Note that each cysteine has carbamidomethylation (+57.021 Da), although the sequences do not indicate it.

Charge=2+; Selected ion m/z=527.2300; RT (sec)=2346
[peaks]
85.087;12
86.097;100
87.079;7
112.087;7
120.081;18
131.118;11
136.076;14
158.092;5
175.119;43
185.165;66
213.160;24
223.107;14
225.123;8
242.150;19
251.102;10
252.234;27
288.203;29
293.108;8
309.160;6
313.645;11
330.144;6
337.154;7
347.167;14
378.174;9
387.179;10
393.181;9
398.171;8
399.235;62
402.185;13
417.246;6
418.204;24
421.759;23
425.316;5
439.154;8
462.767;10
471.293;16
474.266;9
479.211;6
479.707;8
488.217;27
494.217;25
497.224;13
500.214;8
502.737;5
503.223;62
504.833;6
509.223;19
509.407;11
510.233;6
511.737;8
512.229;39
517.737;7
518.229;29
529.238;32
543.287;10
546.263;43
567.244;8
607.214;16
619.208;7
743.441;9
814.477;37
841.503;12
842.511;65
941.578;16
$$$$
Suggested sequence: unknown
Measured neutral mass: 1052.445 Da

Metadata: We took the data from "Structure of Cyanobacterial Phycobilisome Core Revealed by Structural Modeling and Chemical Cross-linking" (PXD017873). Organism: Synechocystis sp. PCC 6803 substr. GT-S. Conditions of this sample: treatment: BS3 chemical cross-linking. Protease: trypsin. For these measurements the instrument was Q Exactive HF.